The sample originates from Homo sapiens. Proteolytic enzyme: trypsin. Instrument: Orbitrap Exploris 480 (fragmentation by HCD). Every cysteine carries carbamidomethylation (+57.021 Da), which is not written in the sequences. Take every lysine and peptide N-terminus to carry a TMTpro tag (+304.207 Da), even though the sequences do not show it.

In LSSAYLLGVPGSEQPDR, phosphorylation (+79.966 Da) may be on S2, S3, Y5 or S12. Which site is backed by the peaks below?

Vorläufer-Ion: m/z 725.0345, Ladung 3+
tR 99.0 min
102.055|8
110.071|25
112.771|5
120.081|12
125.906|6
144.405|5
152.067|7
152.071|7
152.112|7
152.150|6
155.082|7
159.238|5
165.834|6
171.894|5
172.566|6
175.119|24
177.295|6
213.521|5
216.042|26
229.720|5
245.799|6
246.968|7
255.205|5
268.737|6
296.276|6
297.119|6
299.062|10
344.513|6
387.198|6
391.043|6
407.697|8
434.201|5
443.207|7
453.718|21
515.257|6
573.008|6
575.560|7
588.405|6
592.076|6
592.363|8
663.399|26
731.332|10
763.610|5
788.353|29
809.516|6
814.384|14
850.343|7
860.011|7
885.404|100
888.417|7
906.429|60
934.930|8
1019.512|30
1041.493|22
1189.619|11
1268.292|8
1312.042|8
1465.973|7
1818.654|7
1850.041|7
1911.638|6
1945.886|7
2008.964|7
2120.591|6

Judged by b3 at 592.363 and b4 at 663.399, the fit is to Y5 and not to S3. Placement on Y5 fits b3 at 592.363 and b4 at 663.399; placement on S2 does not. Fits Y5, not S12: y8 at 885.404, b5 at 906.429 and b6 at 1019.512. Y5 is the site: LSSAY[Phospho]LLGVPGSEQPDR.

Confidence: 0.99
Assignments: {"immonium E": 102.055, "int(PG)": 155.082, "y1": 175.119, "immonium Y(ph)": 216.042, "y3": 387.198, "y8-H2O++": 434.201, "y8++": 443.207, "y4": 515.257, "b3": 592.363, "b4": 663.399, "y6": 731.332, "y7": 788.353, "y8": 885.404, "b5-H2O": 888.417, "b5": 906.429, "b6": 1019.512, "y10": 1041.493, "b8": 1189.619}